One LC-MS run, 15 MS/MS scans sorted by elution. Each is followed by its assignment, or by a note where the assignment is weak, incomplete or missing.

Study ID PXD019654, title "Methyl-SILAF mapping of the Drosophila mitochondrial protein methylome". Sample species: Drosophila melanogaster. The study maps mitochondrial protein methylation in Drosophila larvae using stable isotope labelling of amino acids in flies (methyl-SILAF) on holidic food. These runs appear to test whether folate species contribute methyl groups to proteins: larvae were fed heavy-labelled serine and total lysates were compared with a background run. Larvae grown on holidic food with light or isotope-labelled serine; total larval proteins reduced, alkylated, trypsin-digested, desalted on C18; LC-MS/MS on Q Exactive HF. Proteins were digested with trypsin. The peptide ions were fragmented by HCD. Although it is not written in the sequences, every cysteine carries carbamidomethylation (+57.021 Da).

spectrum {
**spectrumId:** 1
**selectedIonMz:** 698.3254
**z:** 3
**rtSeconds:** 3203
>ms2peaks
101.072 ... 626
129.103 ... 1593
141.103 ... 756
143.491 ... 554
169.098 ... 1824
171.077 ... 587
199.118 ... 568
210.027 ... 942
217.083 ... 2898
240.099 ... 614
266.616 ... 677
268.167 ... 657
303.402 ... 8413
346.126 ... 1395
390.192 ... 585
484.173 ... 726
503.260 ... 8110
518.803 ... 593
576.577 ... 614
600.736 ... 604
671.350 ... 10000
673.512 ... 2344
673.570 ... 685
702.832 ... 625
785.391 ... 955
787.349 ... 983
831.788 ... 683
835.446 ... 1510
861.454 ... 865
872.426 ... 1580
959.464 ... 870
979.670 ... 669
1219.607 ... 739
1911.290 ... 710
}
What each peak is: 503.260 y5; 671.350 y7; 785.391 y8; 872.426 y9; 959.464 y10; 217.083 b2; 346.126 b3; 787.349 b8; 141.103 int. PA-28; 169.098 int. PA; 268.167 int. PAV
Candidate peptides:
#1 TDESSPAVASSTSSNPAPSSGR isolated at M+1: fairly confident
PTMs: none
Molecular formula: C82H134N26O38
Theoretical neutral mass: 2090.9352 Da
Bond coverage: 8 of 21
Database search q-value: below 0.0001

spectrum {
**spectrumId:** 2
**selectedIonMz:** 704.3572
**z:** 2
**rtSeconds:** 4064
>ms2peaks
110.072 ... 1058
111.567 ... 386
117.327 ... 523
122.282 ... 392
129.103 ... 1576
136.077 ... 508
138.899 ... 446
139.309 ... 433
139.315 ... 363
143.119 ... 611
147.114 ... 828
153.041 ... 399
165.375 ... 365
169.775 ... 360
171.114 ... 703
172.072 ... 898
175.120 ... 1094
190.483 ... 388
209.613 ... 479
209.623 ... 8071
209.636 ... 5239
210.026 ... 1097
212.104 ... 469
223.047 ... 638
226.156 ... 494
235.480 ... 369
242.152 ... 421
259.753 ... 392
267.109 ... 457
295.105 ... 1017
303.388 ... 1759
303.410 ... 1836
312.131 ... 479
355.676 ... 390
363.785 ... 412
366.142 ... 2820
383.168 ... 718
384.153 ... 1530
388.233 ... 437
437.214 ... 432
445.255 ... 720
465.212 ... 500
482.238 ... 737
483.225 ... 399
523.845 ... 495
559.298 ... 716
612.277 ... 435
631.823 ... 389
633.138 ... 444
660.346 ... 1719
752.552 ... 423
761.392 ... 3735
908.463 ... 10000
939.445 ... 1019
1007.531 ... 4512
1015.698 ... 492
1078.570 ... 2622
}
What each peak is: 175.120 y1; 388.233 y4; 445.255 y5; 559.298 y6; 660.346 y7; 761.392 y8; 908.463 y9; 1007.531 y10; 1078.570 y11; 172.072 b2; 312.131 b4-18; 383.168 b5-18; 384.153 b5-17; 482.238 b6-18; 483.225 b6-17; 143.119 int. AV-28; 171.114 int. AV
Candidate peptides:
#1 GNGTAVFTTNGAAAR: confident
PTMs: none
Molecular formula: C58H94N20O21
Theoretical neutral mass: 1406.6902 Da
Bond coverage: 10 of 14
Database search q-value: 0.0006
Specificity: one end was not made by the enzyme

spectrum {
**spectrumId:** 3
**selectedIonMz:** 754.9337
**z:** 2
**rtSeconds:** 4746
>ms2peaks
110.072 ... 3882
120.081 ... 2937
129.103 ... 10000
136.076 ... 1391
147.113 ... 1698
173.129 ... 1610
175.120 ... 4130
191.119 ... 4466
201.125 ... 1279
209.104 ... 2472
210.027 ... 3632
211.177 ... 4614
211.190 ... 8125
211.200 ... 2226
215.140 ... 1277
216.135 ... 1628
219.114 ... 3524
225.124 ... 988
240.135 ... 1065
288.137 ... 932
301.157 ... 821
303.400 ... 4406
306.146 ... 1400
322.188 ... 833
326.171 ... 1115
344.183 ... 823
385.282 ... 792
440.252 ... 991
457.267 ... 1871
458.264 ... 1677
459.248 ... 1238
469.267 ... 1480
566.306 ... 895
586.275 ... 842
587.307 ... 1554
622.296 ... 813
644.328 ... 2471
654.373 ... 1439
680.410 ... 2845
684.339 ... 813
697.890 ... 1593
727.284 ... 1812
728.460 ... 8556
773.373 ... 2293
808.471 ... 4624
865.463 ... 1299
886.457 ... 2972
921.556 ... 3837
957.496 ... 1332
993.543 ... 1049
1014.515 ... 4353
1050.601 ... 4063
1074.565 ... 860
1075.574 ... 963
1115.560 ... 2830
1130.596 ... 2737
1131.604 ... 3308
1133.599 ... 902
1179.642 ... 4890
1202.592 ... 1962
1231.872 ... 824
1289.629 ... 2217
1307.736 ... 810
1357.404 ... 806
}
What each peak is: 175.120 y1; 680.410 y5; 808.471 y6; 921.556 y7; 1050.601 y8; 1179.642 y9; 1307.736 y10; 654.373 y10^2+; 697.890 y11^2+; 201.125 b2; 458.264 b4; 587.307 b5; 440.252 b4-18; 173.129 a2; 136.076 imm Y
Candidate peptides:
#1 LSKEEIQTYIKR isolated at M+1: confident
PTMs: none
Molecular formula: C67H114N18O21
Theoretical neutral mass: 1506.8406 Da
Bond coverage: 8 of 11
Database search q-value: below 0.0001

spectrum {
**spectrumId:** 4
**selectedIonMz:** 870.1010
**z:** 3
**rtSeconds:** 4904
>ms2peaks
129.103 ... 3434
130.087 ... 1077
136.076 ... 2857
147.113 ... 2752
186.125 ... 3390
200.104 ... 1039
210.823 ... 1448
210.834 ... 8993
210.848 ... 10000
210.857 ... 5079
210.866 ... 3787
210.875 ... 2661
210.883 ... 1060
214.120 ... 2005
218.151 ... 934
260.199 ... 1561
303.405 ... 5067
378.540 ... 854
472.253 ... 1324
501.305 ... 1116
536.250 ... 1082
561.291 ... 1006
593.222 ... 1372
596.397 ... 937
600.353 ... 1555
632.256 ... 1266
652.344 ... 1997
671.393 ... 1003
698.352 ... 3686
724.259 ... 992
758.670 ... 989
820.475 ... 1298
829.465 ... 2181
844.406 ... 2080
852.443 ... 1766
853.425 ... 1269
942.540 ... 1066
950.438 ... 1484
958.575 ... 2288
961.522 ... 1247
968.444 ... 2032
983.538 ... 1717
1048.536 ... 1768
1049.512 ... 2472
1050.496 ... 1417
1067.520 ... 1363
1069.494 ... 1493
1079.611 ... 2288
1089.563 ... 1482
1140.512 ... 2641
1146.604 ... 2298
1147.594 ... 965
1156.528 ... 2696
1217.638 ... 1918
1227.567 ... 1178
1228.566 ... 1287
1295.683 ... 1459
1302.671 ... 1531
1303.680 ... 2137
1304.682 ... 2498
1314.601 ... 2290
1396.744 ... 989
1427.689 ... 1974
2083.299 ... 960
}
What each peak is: 147.113 y1; 472.253 y4; 698.352 y6; 1069.494 y9; 1156.528 y10; 1227.567 y11; 1314.601 y12; 1427.689 y13; 652.344 b6; 968.444 b9; 1067.520 b10; 129.103 y1-18; 130.087 y1-17; 536.250 b5-17; 950.438 b9-18; 1049.512 b10-18; 1050.496 b10-17; 1228.566 y11 isotope
Candidate peptides:
#1 QPAQQVDSNVILSASDQQPETHSK isolated at M+1: fairly confident
PTMs: none
Molecular formula: C108H175N33O42
Theoretical neutral mass: 2606.2572 Da
Bond coverage: 11 of 23
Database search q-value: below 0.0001

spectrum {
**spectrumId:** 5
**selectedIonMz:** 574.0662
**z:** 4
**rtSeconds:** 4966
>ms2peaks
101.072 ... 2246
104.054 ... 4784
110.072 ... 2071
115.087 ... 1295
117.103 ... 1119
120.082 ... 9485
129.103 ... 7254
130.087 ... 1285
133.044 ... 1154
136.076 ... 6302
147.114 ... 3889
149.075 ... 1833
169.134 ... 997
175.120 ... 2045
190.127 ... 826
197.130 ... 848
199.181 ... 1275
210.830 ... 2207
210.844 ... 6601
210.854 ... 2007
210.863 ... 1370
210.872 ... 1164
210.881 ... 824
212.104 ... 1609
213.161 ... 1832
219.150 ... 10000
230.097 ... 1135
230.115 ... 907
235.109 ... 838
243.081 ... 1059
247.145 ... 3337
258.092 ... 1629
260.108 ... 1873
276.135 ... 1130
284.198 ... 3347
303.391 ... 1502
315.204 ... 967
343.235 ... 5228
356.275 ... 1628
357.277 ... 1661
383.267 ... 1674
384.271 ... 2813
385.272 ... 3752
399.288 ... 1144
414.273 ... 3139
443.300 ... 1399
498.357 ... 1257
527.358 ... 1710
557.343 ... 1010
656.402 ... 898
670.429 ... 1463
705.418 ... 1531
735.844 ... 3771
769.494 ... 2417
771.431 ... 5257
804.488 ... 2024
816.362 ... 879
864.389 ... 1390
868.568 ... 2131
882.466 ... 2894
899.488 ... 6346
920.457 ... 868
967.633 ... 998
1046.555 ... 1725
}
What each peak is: 147.114 y1; 443.300 y4; 557.343 y5; 670.429 y6; 769.494 y7; 868.568 y8; 967.633 y9; 260.108 b2; 129.103 y1-18; 130.087 y1-17; 243.081 b2-17; 101.072 imm Q; 104.054 imm M; 110.072 imm H
Candidate peptides:
#1 MQTGHVEVEADKVVVLNPAKK isolated at M+1: fairly confident
PTMs: none
Molecular formula: C100H170N28O31S
Theoretical neutral mass: 2291.2308 Da
Bond coverage: 8 of 20
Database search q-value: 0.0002

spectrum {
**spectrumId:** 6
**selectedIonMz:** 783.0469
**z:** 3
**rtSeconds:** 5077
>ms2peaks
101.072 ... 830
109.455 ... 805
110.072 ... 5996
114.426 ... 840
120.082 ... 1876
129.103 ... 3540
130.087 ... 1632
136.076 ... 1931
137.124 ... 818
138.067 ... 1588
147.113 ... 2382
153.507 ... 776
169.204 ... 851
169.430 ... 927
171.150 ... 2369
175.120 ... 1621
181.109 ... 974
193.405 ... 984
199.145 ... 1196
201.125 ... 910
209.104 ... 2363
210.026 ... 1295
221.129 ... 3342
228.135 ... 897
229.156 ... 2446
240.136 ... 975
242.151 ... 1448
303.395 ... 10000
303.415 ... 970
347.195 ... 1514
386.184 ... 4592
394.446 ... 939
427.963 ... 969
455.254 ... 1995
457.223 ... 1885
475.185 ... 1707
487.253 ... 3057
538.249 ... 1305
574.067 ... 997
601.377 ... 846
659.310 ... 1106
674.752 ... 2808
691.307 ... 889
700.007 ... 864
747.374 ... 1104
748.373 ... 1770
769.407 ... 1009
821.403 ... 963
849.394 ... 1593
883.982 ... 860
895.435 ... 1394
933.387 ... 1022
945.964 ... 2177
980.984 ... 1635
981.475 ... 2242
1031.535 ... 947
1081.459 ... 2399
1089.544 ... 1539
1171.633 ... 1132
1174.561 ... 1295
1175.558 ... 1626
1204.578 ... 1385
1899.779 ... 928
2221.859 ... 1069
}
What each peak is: 147.113 y1; 347.195 y3; 821.403 y15^2+; 980.984 y18^2+; 700.007 y19^3+; 386.184 b3; 457.223 b4; 129.103 y1-18; 130.087 y1-17; 221.129 a2; 110.072 imm H; 120.082 imm F
Candidate peptides:
#1 TFHATFSTADRKEGMTAFAEK isolated at M+1: fairly confident
PTMs: none
Molecular formula: C103H156N28O33S
Theoretical neutral mass: 2345.1110 Da
Bond coverage: 6 of 20
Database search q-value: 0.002

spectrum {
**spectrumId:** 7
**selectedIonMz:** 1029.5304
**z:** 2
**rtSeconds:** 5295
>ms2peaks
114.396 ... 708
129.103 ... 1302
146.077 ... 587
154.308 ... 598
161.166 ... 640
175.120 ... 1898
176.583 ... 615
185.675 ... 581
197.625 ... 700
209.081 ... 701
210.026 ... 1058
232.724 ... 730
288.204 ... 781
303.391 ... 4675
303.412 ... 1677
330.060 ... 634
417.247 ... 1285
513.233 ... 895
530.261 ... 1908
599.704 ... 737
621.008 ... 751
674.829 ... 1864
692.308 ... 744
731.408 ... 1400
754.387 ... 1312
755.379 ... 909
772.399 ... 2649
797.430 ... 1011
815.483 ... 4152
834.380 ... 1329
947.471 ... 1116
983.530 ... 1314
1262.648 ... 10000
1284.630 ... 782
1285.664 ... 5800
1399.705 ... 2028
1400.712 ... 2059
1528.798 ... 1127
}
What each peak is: 175.120 y1; 288.204 y2; 417.247 y3; 692.308 y5; 834.380 y7; 947.471 y8; 1285.664 y11; 1399.705 y12; 530.261 b6; 772.399 b8; 513.233 b6-17; 754.387 b8-18; 755.379 b8-17; 1400.712 y12 isotope
Candidate peptides:
#1 ATSGNVKNPQLLAACDELR isolated at M+1: confident
PTMs: only the fixed ones
Molecular formula: C85H145N27O30S
Theoretical neutral mass: 2056.0371 Da
Bond coverage: 9 of 18
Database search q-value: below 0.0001

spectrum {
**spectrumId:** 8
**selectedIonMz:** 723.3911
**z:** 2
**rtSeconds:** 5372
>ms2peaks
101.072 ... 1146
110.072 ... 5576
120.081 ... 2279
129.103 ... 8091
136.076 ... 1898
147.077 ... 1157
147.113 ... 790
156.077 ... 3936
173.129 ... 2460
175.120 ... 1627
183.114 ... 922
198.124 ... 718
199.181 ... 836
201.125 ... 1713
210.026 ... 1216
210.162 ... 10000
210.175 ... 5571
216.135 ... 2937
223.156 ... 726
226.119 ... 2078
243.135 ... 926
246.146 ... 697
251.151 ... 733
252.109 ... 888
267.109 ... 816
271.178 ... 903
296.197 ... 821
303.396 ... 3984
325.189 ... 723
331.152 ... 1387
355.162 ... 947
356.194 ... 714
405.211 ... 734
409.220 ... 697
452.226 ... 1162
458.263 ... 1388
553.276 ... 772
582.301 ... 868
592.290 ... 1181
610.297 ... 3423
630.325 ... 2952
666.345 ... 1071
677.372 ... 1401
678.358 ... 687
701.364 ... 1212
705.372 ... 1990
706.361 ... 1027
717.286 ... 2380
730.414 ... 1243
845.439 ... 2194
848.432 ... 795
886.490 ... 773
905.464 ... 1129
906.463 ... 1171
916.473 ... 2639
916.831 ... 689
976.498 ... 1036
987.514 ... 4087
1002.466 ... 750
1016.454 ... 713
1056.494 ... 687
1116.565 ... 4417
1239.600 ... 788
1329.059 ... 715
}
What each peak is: 175.120 y1; 730.414 y6; 845.439 y7; 916.473 y8; 987.514 y9; 1116.565 y10; 666.345 y12^2+; 201.125 b2; 458.263 b4; 271.178 y2-17; 183.114 b2-18; 173.129 a2
Candidate peptides:
#1 ISKEAADELEALR isolated at M+1: confident
PTMs: none
Molecular formula: C61H105N17O23
Theoretical neutral mass: 1443.7569 Da
Bond coverage: 8 of 12
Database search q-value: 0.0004

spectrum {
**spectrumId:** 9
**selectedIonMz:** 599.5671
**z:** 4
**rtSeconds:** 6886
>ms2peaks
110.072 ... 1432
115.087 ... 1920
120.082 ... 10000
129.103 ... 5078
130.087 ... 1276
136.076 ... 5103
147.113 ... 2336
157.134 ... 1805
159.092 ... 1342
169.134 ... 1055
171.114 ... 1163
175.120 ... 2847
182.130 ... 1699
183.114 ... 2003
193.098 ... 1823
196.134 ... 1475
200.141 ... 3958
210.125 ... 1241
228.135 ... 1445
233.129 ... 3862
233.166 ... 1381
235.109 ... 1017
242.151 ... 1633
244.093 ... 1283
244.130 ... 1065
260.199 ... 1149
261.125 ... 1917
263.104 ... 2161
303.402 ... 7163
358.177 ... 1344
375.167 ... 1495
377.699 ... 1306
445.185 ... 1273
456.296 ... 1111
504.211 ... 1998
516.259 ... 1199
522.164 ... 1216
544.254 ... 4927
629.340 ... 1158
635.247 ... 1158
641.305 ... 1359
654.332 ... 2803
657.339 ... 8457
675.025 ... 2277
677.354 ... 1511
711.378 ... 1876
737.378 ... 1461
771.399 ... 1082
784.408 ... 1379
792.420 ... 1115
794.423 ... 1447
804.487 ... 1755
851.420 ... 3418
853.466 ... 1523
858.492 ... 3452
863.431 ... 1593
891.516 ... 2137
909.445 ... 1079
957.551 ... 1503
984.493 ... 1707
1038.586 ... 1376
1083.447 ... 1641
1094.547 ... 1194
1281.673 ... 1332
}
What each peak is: 147.113 y1; 260.199 y2; 804.487 y7; 891.516 y8; 1038.586 y9; 1281.673 y11; 771.399 y13^2+; 445.185 b4; 544.254 b5; 657.339 b6; 377.699 b7^2+; 853.466 b8; 129.103 y1-18; 130.087 y1-17; 516.259 a5; 629.340 a6; 375.167 int. PYN; 504.211 int. PYNE; 110.072 imm H; 120.082 imm F; 136.076 imm Y
Candidate peptides:
#1 SGYHVIPVPYNEFSTSDKLLK isolated at M+1: confident
PTMs: none
Molecular formula: C111H168N26O33
Theoretical neutral mass: 2393.2267 Da
Bond coverage: 11 of 20
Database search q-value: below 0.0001

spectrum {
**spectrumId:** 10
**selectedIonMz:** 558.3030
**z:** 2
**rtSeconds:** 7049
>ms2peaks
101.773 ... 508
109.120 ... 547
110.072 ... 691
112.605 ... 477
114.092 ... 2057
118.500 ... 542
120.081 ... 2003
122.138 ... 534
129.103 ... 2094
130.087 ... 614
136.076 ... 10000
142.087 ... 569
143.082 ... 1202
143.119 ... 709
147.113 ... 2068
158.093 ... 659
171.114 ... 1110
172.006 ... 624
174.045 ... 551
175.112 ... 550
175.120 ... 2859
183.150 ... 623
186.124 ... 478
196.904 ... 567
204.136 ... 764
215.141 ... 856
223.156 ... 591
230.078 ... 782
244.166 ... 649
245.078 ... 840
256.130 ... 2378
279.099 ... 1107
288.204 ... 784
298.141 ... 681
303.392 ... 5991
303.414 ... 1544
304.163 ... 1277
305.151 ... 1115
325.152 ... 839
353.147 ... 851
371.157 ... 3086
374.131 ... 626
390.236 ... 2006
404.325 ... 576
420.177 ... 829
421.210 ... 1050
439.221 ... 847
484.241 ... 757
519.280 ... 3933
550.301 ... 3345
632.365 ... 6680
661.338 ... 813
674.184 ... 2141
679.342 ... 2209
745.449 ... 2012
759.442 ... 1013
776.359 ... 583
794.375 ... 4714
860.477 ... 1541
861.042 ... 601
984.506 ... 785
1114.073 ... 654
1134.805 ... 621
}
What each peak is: 147.113 y1; 390.236 y4; 519.280 y5; 632.365 y6; 745.449 y7; 860.477 y8; 142.087 b1; 256.130 b2; 371.157 b3; 484.241 b4; 129.103 y1-18; 130.087 y1-17; 353.147 b3-18; 114.092 a1
Candidate peptides:
#1 (fo)-INDLIESGVK: leaning

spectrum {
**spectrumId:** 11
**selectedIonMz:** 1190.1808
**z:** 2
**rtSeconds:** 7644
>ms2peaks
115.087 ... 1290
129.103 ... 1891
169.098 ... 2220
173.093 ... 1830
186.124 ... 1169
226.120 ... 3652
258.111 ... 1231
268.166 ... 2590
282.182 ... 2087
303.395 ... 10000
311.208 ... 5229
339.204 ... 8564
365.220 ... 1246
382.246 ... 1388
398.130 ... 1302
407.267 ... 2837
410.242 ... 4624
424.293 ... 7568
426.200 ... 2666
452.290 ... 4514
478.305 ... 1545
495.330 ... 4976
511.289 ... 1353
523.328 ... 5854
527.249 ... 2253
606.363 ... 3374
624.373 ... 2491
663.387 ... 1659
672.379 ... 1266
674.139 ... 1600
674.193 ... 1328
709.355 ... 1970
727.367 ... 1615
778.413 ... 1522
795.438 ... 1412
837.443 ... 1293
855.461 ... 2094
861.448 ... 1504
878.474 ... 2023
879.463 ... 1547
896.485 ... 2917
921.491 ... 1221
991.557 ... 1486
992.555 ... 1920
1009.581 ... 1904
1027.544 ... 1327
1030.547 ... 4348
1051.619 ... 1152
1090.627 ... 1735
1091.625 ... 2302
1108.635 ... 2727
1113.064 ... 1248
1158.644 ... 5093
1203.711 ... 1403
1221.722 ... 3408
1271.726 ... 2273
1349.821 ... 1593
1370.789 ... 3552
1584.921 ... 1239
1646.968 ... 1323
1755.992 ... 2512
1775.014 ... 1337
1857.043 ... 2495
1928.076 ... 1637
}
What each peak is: 1030.547 y10; 1158.644 y11; 1271.726 y12; 1370.789 y13; 1584.921 y15; 1755.992 y17; 1857.043 y18; 1928.076 y19; 268.166 b3; 339.204 b4; 452.290 b5; 523.328 b6; 624.373 b7; 795.438 b9; 896.485 b10; 1009.581 b11; 1108.635 b12; 1221.722 b13; 1349.821 b14; 1646.968 b17; 1775.014 b18; 606.363 b7-18; 663.387 b8-18; 778.413 b9-17; 878.474 b10-18; 879.463 b10-17; 991.557 b11-18; 992.555 b11-17; 1090.627 b12-18; 1091.625 b12-17; 1203.711 b13-18; 311.208 a4; 424.293 a5; 495.330 a6; 169.098 int. PA; 173.093 int. AT; 226.120 int. GPA; 258.111 int. EQ; 282.182 int. PAL; 426.200 int. PAEQ; 511.289 int. PALATG; 527.249 int. PAEQT
Candidate peptides:
#1 LGPALATGNTIVLKPAEQTSLTAL: confident
PTMs: none
Molecular formula: C106H183N27O34
Theoretical neutral mass: 2378.3421 Da
Bond coverage: 13 of 23
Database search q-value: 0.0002
Specificity: one end was not made by the enzyme

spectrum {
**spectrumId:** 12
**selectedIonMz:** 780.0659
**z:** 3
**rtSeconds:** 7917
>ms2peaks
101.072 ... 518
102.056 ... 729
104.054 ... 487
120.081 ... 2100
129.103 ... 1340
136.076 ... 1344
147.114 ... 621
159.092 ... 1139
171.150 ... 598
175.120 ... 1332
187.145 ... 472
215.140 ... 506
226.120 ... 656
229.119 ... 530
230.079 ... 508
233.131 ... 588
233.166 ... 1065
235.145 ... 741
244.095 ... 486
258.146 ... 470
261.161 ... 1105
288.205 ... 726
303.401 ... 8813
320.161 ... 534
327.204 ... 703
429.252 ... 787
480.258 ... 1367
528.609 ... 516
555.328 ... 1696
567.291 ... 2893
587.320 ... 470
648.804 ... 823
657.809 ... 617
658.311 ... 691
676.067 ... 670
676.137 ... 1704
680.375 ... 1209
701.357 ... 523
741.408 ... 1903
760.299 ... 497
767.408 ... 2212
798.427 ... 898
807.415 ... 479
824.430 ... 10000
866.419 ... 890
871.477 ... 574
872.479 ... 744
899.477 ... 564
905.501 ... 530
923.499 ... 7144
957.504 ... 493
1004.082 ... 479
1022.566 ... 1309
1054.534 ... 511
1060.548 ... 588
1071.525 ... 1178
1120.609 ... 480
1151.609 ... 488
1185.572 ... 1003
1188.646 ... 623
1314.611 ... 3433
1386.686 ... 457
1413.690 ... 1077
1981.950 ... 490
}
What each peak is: 175.120 y1; 480.258 y4; 567.291 y5; 680.375 y6; 767.408 y7; 824.430 y8; 923.499 y9; 1022.566 y10; 1151.609 y11; 555.328 b5; 741.408 b6; 798.427 b7; 899.477 b8; 1071.525 b10; 1185.572 b11; 1314.611 b12; 657.809 b12^2+; 1413.690 b13; 648.804 b12-18^2+; 871.477 a8; 229.119 int. EV; 230.079 int. DN; 244.095 int. NE; 258.146 int. GSL; 102.056 imm E; 120.081 imm F; 159.092 imm W; 658.311 b12^2+ isotope; 872.479 a8 isotope
Candidate peptides:
#1 DRLGLWGTGDNEVVGSLSGFTR isolated at M+2: confident
PTMs: none
Molecular formula: C101H158N30O34
Theoretical neutral mass: 2335.1557 Da
Bond coverage: 14 of 21
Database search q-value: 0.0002

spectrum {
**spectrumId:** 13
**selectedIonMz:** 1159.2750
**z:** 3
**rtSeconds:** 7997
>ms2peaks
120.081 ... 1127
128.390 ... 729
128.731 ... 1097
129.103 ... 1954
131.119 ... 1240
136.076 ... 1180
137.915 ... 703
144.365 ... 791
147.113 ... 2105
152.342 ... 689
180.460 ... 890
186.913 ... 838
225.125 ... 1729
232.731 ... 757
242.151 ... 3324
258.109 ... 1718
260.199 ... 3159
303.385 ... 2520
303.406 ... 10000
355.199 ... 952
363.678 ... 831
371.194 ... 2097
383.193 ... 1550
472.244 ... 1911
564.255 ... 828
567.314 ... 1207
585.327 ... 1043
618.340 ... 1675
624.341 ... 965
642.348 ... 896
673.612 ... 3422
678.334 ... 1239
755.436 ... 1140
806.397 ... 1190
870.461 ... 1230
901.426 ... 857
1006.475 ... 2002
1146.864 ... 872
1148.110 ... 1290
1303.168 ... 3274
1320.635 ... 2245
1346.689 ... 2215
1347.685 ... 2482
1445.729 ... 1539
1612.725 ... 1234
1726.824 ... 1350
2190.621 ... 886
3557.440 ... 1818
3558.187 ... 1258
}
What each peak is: 147.113 y1; 260.199 y2; 678.334 y6; 806.397 y7; 1006.475 y9; 1320.635 y12; 1303.168 y23^2+; 1445.729 y26^2+; 242.151 b2; 371.194 b3; 472.244 b4; 585.327 b5; 642.348 b6; 755.436 b7; 870.461 b8; 129.103 y1-18; 225.125 b2-17; 567.314 b5-18; 624.341 b6-18; 258.109 int. QE; 383.193 int. GLDP; 136.076 imm Y
Candidate peptides:
#1 IQETLGLDPVDKEVIVLYEGEKAEQSTDDLK isolated at M+1: fairly confident
PTMs: none
Molecular formula: C152H248N36O56
Theoretical neutral mass: 3473.7665 Da
Bond coverage: 13 of 30
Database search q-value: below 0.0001

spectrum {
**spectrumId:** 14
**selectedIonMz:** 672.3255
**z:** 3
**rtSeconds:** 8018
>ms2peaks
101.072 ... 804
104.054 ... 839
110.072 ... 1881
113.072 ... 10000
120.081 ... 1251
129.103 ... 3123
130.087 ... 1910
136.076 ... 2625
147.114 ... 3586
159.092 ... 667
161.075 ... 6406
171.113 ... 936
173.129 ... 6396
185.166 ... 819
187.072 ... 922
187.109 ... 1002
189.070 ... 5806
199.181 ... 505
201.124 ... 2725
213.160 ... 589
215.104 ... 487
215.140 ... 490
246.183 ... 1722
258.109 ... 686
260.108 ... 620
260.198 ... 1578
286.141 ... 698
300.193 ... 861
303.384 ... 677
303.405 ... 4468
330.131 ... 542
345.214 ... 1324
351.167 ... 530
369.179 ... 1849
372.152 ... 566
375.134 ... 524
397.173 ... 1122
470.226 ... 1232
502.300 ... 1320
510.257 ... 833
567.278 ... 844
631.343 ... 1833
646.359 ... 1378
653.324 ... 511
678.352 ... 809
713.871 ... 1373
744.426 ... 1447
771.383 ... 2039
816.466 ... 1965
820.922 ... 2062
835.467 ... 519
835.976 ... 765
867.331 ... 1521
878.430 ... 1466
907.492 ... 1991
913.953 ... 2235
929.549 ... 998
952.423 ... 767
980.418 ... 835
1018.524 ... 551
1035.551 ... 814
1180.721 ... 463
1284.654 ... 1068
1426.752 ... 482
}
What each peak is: nothing assigned
Candidate peptides: no reliable match

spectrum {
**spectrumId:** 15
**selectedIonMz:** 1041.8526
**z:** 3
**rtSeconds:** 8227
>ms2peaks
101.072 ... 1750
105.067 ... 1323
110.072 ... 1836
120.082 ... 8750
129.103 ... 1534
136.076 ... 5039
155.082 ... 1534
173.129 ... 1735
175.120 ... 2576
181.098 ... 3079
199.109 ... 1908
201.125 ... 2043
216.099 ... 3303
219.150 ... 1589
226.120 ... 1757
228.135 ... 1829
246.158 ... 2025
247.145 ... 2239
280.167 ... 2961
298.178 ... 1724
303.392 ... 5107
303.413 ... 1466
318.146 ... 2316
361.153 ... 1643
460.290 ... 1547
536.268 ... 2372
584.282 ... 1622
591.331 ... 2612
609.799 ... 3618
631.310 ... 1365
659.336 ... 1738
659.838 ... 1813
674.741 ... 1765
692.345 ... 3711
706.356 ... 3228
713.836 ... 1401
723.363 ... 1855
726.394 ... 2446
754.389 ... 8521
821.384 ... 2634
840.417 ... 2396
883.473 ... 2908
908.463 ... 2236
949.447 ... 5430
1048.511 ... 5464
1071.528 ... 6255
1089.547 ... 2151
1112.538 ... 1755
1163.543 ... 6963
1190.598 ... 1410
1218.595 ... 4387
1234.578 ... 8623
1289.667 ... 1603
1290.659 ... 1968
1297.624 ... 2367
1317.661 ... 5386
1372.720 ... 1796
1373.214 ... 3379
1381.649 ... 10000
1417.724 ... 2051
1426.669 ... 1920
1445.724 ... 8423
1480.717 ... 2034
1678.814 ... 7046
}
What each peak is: 175.120 y1; 246.158 y2; 460.290 y4; 591.331 y5; 706.356 y6; 821.384 y7; 949.447 y8; 1048.511 y9; 1163.543 y10; 1234.578 y11; 1381.649 y12; 1480.717 y13; 1678.814 y15; 584.282 b6; 754.389 b8; 908.463 b10; 1071.528 b11; 536.268 b11^2+; 1218.595 b12; 609.799 b12^2+; 1317.661 b13; 659.336 b13^2+; 1445.724 b14; 723.363 b14^2+; 726.394 a8; 1190.598 a12; 1289.667 a13; 1417.724 a14; 155.082 int. PG; 173.129 int. TV-28; 181.098 int. PT-18; 199.109 int. PT; 201.125 int. TV; 219.150 int. FV-28; 226.120 int. QP; 228.135 int. VQ; 247.145 int. FV; 280.167 int. PTV-18; 298.178 int. PTV; 318.146 int. PGY; 631.310 int. PTVFAD; 692.345 int. PGYFVQ; 101.072 imm Q; 120.082 imm F; 136.076 imm Y; 659.838 b13^2+ isotope
Candidate peptides:
#1 GGSRPEGLPGYFVQPTVFADVQDDMTIAR: confident
PTMs: none
Molecular formula: C138H211N37O44S
Theoretical neutral mass: 3122.5131 Da
Bond coverage: 19 of 28
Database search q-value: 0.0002
Specificity: one end was not made by the enzyme